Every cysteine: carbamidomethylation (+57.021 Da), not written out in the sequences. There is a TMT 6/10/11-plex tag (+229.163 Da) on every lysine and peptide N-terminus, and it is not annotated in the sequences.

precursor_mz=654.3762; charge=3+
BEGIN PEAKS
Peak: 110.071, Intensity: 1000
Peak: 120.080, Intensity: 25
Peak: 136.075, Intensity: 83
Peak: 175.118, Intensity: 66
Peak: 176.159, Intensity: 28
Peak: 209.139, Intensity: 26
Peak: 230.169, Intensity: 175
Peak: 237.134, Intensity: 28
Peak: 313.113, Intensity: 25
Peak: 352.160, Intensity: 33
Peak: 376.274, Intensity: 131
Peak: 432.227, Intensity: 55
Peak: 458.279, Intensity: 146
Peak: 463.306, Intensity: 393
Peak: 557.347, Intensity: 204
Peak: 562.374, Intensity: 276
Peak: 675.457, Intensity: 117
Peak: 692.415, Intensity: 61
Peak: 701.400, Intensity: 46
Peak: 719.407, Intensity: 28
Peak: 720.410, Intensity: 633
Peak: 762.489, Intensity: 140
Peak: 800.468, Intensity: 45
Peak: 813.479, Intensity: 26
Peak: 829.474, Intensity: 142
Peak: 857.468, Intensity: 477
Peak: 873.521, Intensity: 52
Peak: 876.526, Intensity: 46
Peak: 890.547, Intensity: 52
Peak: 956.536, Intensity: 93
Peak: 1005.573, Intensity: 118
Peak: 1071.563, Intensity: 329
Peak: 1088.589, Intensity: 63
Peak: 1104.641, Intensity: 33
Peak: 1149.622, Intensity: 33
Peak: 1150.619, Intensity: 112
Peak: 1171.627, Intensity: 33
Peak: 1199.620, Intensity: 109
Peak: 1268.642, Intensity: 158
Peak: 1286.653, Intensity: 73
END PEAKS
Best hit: LDVYHVDQSLVSK
Reliability: 99%
Alternative assignments: none
Elemental formula: C83[13C]8H147N19[15N]2O26; Share of listed intensity explained: 90%; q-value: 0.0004; From protein: Signal recognition particle subunit SRP68 (NEMVEDRAFT_v1g131967, A7SU98); Residues: 505-517; Protein's organism: Nematostella vectensis; Residues whose order the peaks leave open: L1-D2
Peak annotations: {"110.071": "Imm-H", "720.410": "b(4)", "857.468": "b(5)", "463.306": "y(2)", "1071.563": "b(7)", "562.374": "y(3)", "557.347": "b(3)", "230.169": "cleaved tag", "1268.642": "b(9)-H2O", "458.279": "b(2)", "829.474": "a(5)", "762.489": "y(5)", "376.274": "y(1)", "1005.573": "y(7)", "675.457": "y(4)", "1199.620": "b(8)", "956.536": "b(6)", "136.075": "Imm-Y", "1286.653": "b(9)", "692.415": "a(4)", "890.547": "y(6)", "873.521": "y(6)-NH3", "352.160": "int. HVD", "1104.641": "y(8)", "1171.627": "a(8)", "237.134": "int. HV", "209.139": "int. HV-CO"}

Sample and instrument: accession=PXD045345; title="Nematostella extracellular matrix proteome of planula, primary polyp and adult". Sample source (organism): Nematostella vectensis. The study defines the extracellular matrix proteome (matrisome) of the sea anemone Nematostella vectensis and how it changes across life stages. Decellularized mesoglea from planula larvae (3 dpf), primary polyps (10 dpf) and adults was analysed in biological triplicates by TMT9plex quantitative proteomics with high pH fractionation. Sample details: material: decellularized mesoglea (extracellular matrix). Proteins were proteolysed with trypsin. MS used: Q Exactive.